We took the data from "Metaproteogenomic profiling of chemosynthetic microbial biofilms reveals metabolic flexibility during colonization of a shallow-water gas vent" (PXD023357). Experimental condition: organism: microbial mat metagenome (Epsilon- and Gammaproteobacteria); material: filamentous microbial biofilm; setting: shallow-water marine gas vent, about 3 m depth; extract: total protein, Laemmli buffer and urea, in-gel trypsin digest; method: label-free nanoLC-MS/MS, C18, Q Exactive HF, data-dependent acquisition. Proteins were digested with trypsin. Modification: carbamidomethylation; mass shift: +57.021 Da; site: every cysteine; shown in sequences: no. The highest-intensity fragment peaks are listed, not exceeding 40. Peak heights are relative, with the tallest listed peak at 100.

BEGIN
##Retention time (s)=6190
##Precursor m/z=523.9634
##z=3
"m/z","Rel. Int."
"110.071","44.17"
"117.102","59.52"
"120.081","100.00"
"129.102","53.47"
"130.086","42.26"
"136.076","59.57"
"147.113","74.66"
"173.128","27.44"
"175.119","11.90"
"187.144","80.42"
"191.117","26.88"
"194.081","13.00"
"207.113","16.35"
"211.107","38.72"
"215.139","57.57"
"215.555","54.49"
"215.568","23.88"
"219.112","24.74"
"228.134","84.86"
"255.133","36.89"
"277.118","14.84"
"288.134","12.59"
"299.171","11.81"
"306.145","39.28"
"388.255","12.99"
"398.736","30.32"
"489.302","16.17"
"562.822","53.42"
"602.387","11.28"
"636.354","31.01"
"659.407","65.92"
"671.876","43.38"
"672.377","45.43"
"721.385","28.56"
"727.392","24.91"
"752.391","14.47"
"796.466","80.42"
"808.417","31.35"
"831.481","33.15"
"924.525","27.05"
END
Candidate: VQAFSLQHGITAGIK [99%]
Modified residues: none
Monoisotopic mass: 1568.8675 Da
Mass error: +0.6 ppm
Cleavages seen: 10 of 14
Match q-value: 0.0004
Residues whose order the peaks leave open: V1-Q2, S5-L6, A12-I14
Peak labels: 147.113 (y(1)), 388.255 (y(4)), 489.302 (y(5)), 602.387 (y(6)), 659.407 (y(7)), 796.466 (y(8)), 398.736 (y(8)^2), 924.525 (y(9)), 562.822 (y(11)^2), 636.354 (y(12)^2), 671.876 (y(13)^2), 228.134 (b(2)), 299.171 (b(3)), 129.102 (y(1)-H2O), 130.086 (y(1)-NH3), 727.392 (y(14)-NH3^2), 211.107 (b(2)-NH3), 187.144 (internal-IT-CO), 191.117 (internal-AF-CO), 215.139 (internal-IT), 219.112 (internal-AF), 288.134 (internal-AFS-H2O), 306.145 (internal-AFS), 110.071 (imm(H)), 120.081 (imm(F)), 672.377 (y(13)^2 13C)